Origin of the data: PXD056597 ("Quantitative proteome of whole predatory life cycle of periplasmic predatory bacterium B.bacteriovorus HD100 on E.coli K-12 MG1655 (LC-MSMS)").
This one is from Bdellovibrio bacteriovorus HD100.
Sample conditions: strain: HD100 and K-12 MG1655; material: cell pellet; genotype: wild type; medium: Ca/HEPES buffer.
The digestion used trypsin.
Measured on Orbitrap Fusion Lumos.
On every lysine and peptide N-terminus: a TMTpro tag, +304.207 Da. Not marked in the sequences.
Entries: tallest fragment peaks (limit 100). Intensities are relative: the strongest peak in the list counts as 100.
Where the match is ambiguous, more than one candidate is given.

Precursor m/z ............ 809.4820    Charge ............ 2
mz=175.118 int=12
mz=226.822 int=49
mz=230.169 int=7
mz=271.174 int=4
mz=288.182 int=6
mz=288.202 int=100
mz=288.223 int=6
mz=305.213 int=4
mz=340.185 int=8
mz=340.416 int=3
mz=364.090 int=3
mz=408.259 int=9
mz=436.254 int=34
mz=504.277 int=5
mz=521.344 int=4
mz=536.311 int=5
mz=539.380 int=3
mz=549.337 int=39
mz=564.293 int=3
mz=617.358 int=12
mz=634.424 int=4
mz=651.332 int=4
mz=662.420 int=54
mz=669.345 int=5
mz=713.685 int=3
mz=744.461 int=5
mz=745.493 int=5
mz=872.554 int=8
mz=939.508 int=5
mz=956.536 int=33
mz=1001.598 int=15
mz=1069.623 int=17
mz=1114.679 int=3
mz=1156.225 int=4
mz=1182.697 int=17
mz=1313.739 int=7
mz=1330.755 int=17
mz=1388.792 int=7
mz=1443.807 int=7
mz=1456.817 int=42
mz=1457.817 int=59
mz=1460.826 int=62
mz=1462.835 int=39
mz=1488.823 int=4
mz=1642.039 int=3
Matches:
#1 MILPLEITDLR	99%
Formula: C67[13C]7H129N15[15N]2O20S
Intensity explained: 55%
Bonds covered: 8 of 10
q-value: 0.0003
Species: Bdellovibrio bacteriovorus
Fragment ions:
175.118	y1
271.174	y2-NH3
288.202	y2
305.213	cleaved tag
340.185	internal PLE
408.259	a1
436.254	b1
504.277	y4
521.344	a2
549.337	b2
617.358	y5
634.424	a3
662.420	b3
669.345	internal PLEITD
872.554	b5
939.508	y8-NH3
956.536	y8
1001.598	b6
1069.623	y9
1114.679	b7
1182.697	y10
1330.755	b9